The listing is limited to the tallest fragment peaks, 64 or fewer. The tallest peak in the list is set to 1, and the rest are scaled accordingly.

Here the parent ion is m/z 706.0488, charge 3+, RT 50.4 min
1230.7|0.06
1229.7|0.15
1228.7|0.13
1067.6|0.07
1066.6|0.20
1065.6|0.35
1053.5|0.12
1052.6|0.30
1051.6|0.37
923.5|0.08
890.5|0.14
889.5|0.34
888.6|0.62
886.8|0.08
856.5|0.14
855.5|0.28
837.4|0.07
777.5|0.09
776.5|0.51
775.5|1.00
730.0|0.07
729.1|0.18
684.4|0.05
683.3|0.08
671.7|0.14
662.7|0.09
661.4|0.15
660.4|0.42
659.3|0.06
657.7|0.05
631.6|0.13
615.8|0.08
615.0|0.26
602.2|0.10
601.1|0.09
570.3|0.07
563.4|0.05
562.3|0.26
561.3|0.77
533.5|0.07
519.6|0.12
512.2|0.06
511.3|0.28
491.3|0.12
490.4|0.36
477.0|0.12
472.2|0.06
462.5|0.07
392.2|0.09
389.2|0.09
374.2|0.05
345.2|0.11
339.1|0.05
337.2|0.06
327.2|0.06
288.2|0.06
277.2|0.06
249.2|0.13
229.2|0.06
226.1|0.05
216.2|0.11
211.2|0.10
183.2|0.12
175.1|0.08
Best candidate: SKEPGALGDPLYLDVATTLR (secure)
Chemical formula: C94H154N24O31 | Explained intensity: 74% | Bonds covered: 15 of 19 | Source protein: Pyruvate:ferredoxin oxidoreductase (Ccel_0016, B8I3S7) | Position in protein: 330-349 | Taxon: Ruminiclostridium cellulolyticum
Matched peaks: 175.1 = y1 | 288.2 = y2 | 389.2 = y3 | 490.4 = y4 | 561.3 = y5 | 660.4 = y6 | 775.5 = y7 | 888.6 = y8 | 1051.6 = y9 | 631.6 = y11(2+) | 886.8 = y17(2+) | 216.2 = b2 | 345.2 = b3 | 570.3 = b6 | 683.3 = b7 | 855.5 = b9 | 477.0 = b10(2+) | 1065.6 = b11 | 533.5 = b11(2+) | 1228.7 = b12 | 615.0 = b12(2+) | 729.1 = b14(2+) | 472.2 = y4-H2O | 327.2 = b3-H2O | 837.4 = b9-H2O | 491.3 = y4 M+1 | 562.3 = y5 M+1 | 661.4 = y6 M+1 | 776.5 = y7 M+1 | 856.5 = b9 M+1 | 889.5 = y8 M+1 | 1052.6 = y9 M+1 | 1066.6 = b11 M+1

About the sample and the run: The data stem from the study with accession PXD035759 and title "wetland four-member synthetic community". Cleavage enzyme: trypsin. Precursors were fragmented using HCD; instrument: LTQ Orbitrap Elite. Fragments were measured at unit resolution, so match them within 0.5 m/z.